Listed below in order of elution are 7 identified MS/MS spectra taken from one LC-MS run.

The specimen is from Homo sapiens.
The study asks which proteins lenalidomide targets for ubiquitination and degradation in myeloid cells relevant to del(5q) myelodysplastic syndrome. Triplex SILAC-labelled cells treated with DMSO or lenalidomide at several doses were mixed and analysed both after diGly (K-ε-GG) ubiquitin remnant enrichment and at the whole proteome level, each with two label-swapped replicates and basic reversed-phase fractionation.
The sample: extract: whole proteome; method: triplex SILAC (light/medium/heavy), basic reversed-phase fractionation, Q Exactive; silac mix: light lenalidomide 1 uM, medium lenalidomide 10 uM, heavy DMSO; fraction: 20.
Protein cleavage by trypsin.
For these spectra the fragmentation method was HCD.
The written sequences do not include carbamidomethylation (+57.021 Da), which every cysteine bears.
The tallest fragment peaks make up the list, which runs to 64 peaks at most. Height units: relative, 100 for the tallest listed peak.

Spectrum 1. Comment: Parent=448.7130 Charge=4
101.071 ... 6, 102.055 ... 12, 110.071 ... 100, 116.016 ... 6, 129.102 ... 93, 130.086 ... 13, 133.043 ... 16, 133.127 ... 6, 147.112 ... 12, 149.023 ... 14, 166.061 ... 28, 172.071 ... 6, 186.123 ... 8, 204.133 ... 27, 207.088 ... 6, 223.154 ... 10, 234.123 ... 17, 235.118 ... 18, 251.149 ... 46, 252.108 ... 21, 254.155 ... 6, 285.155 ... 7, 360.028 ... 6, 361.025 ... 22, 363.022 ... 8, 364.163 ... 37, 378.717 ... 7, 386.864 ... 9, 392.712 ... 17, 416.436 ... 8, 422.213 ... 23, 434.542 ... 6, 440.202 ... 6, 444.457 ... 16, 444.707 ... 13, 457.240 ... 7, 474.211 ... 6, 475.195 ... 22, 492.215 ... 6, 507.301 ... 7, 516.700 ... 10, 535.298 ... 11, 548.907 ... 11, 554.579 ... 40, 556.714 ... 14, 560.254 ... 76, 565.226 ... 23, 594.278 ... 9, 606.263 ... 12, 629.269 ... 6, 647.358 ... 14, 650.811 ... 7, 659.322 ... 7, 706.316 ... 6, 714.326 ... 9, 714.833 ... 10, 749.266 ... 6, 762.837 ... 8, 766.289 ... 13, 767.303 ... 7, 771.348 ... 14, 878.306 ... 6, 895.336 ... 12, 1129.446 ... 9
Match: IHNGLKPHECNQCGK
Probability correct: 0.99
PTMs: only the fixed ones; Theoretical neutral mass: 1790.8305 Da; Precursor neutral mass: 1790.823 Da
Explained peaks:
Q immonium: 101.071
E immonium: 102.055
H immonium: 110.071
y1-H2O+: 129.102
y1-NH3+: 130.086
C(cam) immonium: 133.043
y1+: 147.112
int(NG): 172.071
y2-H2O+: 186.123
y2+: 204.133
a2+: 223.154
int(PH): 235.118
b2+: 251.149
int(HN): 252.108
b7+++: 254.155
int(NGL): 285.155
y3+: 364.163
b4+: 422.213
parent-NH3++++: 444.457
parent-NH3++++ isotope: 444.707
y4-H2O+: 474.211
y4-NH3+: 475.195
a5+: 507.301
y8++: 516.700
b5+: 535.298
y9-NH3++: 556.714
y14+++: 560.254
y9++: 565.226
y5+: 606.263
y10++: 629.269
b11++: 650.811
y12++: 714.326
y12++ isotope: 714.833
y6-NH3+: 749.266
y13-NH3++: 762.837
y6+: 766.289
y13++: 771.348
y7-NH3+: 878.306
y7+: 895.336
y9+: 1129.446

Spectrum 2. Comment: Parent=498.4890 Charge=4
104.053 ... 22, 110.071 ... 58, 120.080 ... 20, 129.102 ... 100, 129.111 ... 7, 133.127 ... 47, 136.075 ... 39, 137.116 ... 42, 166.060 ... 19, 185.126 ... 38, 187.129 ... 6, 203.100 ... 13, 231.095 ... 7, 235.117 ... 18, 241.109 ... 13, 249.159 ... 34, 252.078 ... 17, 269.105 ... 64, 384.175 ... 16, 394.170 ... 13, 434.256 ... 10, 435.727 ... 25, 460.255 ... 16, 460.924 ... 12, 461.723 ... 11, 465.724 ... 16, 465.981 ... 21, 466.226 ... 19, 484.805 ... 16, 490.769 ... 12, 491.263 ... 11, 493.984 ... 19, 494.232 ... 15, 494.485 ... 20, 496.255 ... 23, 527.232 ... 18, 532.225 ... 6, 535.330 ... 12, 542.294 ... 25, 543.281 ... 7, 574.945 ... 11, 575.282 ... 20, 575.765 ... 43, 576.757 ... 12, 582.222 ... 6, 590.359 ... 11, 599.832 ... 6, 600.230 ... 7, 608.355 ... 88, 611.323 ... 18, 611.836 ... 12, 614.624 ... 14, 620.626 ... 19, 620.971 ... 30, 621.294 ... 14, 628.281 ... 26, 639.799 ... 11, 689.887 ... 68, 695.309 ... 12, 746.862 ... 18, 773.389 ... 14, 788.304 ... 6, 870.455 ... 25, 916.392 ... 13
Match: MHTETIKPHKCPHCSK
Probability correct: 0.90
PTMs: only the fixed ones; Theoretical neutral mass: 1989.9335 Da; Precursor neutral mass: 1989.927 Da
Explained peaks:
M immonium: 104.053
H immonium: 110.071
y1-H2O+: 129.102
a2+: 241.109
b2+: 269.105
y9+++: 384.175
y3+: 394.170
y15++++: 465.724
parent-H2O++++: 493.984
parent-NH3++++: 494.232
parent-NH3++++ isotope: 494.485
y8++: 527.232
y14+++: 574.945
y14+++ isotope: 575.282
y9++: 575.765
b5-H2O+: 582.222
b5+: 600.230
y15+++: 620.626
y5+: 628.281
y10++: 639.799
b6-H2O+: 695.309
y12++: 746.862
y6+: 788.304
y7+: 916.392

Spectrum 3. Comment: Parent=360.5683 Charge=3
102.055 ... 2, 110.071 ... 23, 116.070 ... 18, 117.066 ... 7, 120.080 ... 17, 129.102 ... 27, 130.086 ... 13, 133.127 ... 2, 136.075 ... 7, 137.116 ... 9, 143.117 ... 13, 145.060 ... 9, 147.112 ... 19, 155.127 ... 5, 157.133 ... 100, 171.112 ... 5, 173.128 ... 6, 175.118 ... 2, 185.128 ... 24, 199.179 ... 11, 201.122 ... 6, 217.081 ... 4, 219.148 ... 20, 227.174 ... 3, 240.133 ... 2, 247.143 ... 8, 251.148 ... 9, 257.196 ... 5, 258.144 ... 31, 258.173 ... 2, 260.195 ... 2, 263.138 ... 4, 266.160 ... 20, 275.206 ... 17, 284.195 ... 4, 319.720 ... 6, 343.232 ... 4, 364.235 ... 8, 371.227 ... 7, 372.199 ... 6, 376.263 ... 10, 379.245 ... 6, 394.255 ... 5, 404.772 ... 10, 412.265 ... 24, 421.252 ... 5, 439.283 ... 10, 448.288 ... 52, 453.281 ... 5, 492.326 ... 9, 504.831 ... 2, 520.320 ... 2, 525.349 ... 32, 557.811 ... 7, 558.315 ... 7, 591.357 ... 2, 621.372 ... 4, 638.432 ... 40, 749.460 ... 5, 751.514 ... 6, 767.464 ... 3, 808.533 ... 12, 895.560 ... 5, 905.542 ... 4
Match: ALSGLLLHKK
Probability correct: 0.99
PTMs: none; Theoretical neutral mass: 1078.6863 Da; Precursor neutral mass: 1078.683 Da
Explained peaks:
H immonium: 110.071
int(SG-CO): 117.066
y1-H2O+: 129.102
y1-NH3+: 130.086
int(GL-CO): 143.117
int(SG): 145.060
y1+: 147.112
a2+: 157.133
int(GL): 171.112
int(LS-CO): 173.128
b2+: 185.128
int(LL-CO): 199.179
int(LS): 201.122
int(LL): 227.174
int(LSG-H2O): 240.133
int(LH): 251.148
y2-H2O+: 257.196
int(LSG): 258.144
int(HK): 266.160
y2+: 275.206
int(GLL): 284.195
y5++: 319.720
int(LLH): 364.235
int(LSGL): 371.227
y6++: 376.263
int(LHK): 379.245
y3-H2O+: 394.255
y7++: 404.772
y3+: 412.265
y8-H2O++: 439.283
y8++: 448.288
int(LLHK): 492.326
y9++: 504.831
y4+: 525.349
y5+: 638.432
y6+: 751.514
y7+: 808.533
y8+: 895.560

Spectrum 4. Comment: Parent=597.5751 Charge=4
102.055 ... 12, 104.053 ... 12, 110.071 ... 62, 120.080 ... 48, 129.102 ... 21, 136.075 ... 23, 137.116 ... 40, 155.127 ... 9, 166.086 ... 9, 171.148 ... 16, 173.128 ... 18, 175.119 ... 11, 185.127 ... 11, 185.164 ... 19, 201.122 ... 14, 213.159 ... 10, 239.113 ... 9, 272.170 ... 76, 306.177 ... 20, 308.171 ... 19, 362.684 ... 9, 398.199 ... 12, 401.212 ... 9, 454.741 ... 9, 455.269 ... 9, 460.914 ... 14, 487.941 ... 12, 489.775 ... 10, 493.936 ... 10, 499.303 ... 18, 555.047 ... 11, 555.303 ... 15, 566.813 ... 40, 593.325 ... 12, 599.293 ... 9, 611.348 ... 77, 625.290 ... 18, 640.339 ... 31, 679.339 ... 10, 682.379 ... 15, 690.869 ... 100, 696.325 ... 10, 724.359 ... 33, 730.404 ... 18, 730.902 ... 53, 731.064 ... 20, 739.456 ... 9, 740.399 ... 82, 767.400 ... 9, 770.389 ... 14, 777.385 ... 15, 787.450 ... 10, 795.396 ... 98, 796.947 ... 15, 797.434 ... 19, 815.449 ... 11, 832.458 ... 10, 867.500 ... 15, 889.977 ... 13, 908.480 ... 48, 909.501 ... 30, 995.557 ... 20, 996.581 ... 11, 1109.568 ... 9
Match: VAHTSLDALVTFHQQKPIEPR
Probability correct: 0.99
PTMs: none; Theoretical neutral mass: 2386.2757 Da; Precursor neutral mass: 2386.271 Da
Explained peaks:
E immonium: 102.055
H immonium: 110.071
F immonium: 120.080
int(SL-CO): 173.128
y1+: 175.119
int(AL): 185.127
int(LV-CO): 185.164
int(SL): 201.122
int(LV): 213.159
int(HT): 239.113
y2+: 272.170
y5++: 306.177
b3+: 308.171
b7++: 362.684
b8++: 398.199
y3+: 401.212
b9++: 454.741
y11+++: 460.914
y8-NH3++: 489.775
y12+++: 493.936
y19++++: 555.047
y19++++ isotope: 555.303
y9++: 566.813
parent-NH3++++: 593.325
y5+: 611.348
y10++: 640.339
y11++: 690.869
b7+: 724.359
y12++: 740.399
a8+: 767.400
b8-H2O+: 777.385
b8+: 795.396
y13++: 796.947
y14++: 832.458
y7+: 867.500
y15++: 889.977
b9+: 908.480
y8+: 995.557

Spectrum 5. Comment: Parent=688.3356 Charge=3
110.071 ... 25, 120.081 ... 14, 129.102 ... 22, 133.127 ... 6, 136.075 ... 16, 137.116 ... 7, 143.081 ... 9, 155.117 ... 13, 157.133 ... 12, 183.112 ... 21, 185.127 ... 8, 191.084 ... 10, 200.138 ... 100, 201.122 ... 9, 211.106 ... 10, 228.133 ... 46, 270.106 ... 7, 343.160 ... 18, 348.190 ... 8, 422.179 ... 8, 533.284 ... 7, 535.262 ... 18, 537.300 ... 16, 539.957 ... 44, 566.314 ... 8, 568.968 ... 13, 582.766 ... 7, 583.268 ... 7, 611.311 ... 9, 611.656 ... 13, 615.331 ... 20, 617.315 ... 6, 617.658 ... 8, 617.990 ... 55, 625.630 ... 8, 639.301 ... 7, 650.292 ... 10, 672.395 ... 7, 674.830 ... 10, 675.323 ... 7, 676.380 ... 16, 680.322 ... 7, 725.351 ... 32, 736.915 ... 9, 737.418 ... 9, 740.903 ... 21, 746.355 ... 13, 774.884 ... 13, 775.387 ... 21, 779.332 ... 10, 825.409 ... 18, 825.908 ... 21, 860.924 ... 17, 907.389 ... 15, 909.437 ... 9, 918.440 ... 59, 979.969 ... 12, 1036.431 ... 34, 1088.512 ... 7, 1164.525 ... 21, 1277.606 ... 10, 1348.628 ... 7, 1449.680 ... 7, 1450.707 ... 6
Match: NLDATVTALKEQEDICSR
Probability correct: 0.99
PTMs: only the fixed ones; Theoretical neutral mass: 2062.0001 Da; Precursor neutral mass: 2061.985 Da
Explained peaks:
int(AL-CO): 157.133
int(TV-H2O): 183.112
int(AL): 185.127
a2+: 200.138
int(TV): 201.122
b2-NH3+: 211.106
b2+: 228.133
b3+: 343.160
y3+: 422.179
y4+: 535.262
y9++: 582.766
y9++ isotope: 583.268
y10++: 639.301
y5+: 650.292
y11++: 674.830
y12++: 725.351
y13++: 774.884
y13++ isotope: 775.387
y6+: 779.332
y14++: 825.409
y14++ isotope: 825.908
y15++: 860.924
y7+: 907.389
y16-H2O++: 909.437
y16++: 918.440
y8+: 1036.431
y9+: 1164.525
y10+: 1277.606
y12+: 1449.680

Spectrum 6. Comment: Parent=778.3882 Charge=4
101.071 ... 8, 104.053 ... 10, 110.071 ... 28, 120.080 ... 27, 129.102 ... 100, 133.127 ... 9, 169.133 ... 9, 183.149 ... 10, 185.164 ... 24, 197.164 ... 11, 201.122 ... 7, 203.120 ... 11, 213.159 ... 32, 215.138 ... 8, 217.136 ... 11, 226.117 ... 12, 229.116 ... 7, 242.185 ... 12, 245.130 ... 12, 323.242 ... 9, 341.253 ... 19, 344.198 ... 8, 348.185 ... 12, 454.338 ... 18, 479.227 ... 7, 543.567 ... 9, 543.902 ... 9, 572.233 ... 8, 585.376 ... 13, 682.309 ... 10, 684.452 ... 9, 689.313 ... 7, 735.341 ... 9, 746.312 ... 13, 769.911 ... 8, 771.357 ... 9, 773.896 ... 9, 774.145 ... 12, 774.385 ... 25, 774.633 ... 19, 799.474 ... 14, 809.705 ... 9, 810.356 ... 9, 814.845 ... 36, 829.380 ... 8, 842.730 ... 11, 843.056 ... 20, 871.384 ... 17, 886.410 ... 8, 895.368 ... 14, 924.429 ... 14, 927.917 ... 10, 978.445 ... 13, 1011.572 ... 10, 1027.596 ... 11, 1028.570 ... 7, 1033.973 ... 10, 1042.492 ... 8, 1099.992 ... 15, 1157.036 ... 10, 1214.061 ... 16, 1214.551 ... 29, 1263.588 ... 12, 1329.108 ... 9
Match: KLVLMVDLDQTLIHTTEQHCQQMSNK
Probability correct: 0.99
PTMs: only the fixed ones; Theoretical neutral mass: 3109.5359 Da; Precursor neutral mass: 3109.524 Da
Explained peaks:
Q immonium: 101.071
M immonium: 104.053
H immonium: 110.071
y1-H2O+: 129.102
int(LV-CO): 185.164
int(DL-CO): 201.122
int(LV): 213.159
int(TL): 215.138
int(LM-CO): 217.136
int(DL): 229.116
b2+: 242.185
int(LM): 245.130
b3-H2O+: 323.242
b3+: 341.253
int(VLM): 344.198
y3+: 348.185
b4+: 454.338
y4+: 479.227
y13+++: 543.567
y13+++ isotope: 543.902
y9-NH3++: 572.233
b5+: 585.376
b6+: 684.452
y6+: 735.341
y12++: 746.312
y19+++: 771.357
parent-H2O++++: 773.896
parent-NH3++++: 774.145
b7+: 799.474
y20+++: 809.705
y13++: 814.845
y21+++: 842.730
y14++: 871.384
y22+++: 886.410
y7+: 895.368
y15++: 927.917
y16++: 978.445
b9+: 1027.596
y17-NH3++: 1033.973
y17++: 1042.492
y18++: 1099.992
y20++: 1214.061
y21++: 1263.588
y22++: 1329.108

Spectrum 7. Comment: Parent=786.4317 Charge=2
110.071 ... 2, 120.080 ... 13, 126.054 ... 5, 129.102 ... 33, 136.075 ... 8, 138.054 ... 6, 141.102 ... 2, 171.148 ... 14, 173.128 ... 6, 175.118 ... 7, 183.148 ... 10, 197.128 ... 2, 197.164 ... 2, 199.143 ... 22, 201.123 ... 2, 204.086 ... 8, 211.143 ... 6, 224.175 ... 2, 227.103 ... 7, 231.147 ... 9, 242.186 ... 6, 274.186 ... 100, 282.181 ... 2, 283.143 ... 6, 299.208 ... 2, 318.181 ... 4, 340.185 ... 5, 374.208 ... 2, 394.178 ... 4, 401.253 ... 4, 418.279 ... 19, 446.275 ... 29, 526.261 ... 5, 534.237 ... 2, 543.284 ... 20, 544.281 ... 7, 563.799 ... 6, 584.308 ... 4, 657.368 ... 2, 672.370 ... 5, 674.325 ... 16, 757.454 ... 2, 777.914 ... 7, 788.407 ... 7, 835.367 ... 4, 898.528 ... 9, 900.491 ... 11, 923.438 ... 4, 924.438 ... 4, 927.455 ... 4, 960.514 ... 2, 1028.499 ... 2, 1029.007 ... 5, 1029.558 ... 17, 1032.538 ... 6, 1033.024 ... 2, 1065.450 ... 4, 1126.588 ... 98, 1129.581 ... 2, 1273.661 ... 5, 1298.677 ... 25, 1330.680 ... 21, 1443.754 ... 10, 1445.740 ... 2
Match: KLGFPEIIMPGDVR
Probability correct: 0.99
PTMs: none; Theoretical neutral mass: 1570.8541 Da; Precursor neutral mass: 1570.849 Da
Explained peaks:
F immonium: 120.080
y1+: 175.118
b2-H2O+: 224.175
int(PE): 227.103
b2+: 242.186
y2+: 274.186
b3-NH3+: 282.181
b3+: 299.208
int(LGF): 318.181
int(PEI): 340.185
a4+: 418.279
b4+: 446.275
y5-NH3+: 526.261
y5+: 543.284
y10++: 563.799
int(PEIIM): 584.308
b6+: 672.370
y6+: 674.325
parent-NH3++: 777.914
b8+: 898.528
y8+: 900.491
y10+: 1126.588
y11+: 1273.661
b12+: 1298.677
y12+: 1330.680
y13+: 1443.754